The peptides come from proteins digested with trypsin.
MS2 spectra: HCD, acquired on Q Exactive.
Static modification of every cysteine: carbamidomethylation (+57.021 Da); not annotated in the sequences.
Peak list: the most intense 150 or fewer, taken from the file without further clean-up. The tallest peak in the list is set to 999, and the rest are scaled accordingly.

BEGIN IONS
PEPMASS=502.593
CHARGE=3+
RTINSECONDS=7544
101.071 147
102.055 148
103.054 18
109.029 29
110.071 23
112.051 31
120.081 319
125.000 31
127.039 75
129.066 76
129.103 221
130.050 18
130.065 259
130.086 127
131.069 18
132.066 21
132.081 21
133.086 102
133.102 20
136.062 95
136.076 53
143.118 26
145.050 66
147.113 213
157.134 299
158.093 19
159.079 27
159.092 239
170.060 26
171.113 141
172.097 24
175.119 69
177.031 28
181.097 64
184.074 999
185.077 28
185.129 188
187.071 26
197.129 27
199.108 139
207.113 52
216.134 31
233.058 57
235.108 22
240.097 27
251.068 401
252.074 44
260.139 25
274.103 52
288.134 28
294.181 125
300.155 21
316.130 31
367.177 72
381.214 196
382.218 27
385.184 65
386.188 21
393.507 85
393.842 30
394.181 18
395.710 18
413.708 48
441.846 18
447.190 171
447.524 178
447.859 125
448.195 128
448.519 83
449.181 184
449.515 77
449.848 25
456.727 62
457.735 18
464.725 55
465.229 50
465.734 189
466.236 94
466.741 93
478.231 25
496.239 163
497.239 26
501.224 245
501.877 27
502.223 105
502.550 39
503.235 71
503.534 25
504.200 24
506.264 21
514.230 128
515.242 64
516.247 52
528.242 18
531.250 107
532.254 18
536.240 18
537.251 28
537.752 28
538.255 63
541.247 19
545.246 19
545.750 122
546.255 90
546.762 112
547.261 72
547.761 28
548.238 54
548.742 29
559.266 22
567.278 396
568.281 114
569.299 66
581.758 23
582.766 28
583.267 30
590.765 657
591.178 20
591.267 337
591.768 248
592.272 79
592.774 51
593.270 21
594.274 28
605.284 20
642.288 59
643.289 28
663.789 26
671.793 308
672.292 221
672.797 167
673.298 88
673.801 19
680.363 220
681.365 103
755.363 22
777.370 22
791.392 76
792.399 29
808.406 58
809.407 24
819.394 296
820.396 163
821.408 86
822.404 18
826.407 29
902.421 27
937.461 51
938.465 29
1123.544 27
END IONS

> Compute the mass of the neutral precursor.
The value is 1504.757 Da, the product of (m/z − 1.00728) and 3.

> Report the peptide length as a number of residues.
Residue count: 13.

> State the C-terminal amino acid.
That is lysine (K).

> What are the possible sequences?
LAPTWEQLADSFK (prob. 99%)

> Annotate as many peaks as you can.
101.071: imm Q; 102.055: imm E; 120.081: imm F; 129.103: y(1)-H2O; 130.086: y(1)-NH3; 147.113: y(1); 157.134: a(2); 159.092: imm W; 185.129: b(2); 274.103: ADS internal; 294.181: y(2); 300.155: LAD internal; 367.177: PTW-H2O internal; 381.214: y(3); 382.218: y(3) iso1; 385.184: PTW internal; 386.188: PTW internal iso1; 395.710: y(7)-H2O 2+; 478.231: y(4)-H2O; 496.239: y(4); 497.239: y(4) iso1; 514.230: PTWE internal; 567.278: y(5); 568.281: y(5) iso1; 642.288: PTWEQ internal; 643.289: PTWEQ internal iso1; 680.363: y(6); 681.365: y(6) iso1; 791.392: y(7)-NH3; 792.399: y(7)-NH3 iso1; 826.407: b(7); 937.461: y(8); 938.465: y(8) iso1; 1123.544: y(9)

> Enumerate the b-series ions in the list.
b2 and b7.

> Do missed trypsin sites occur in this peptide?
None.

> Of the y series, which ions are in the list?
y1, y2, y3, y4, y5, y6, y8 and y9.